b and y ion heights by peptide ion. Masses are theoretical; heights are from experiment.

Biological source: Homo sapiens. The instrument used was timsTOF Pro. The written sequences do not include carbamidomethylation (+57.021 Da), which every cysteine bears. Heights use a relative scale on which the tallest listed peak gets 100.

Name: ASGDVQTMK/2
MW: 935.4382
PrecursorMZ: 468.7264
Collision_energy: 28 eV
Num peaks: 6
379.201 72 y3
507.260 56 y4
606.328 100 y5
721.355 33 y6
778.376 6 y7
865.408 59 y8

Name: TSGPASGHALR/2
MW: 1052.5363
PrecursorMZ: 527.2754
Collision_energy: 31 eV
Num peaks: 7
288.203 100 y2
553.320 64 y5
640.353 58 y6
711.390 87 y7
808.442 88 y8
865.464 59 y9
952.496 68 y10

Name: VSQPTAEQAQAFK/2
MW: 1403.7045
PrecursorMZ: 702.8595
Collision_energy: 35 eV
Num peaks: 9
315.166 74 b3
365.218 46 y3
493.277 100 y4
564.314 59 y5
692.373 61 y6
713.346 18 b7
821.415 59 y7
993.500 57 y9
1090.553 82 y10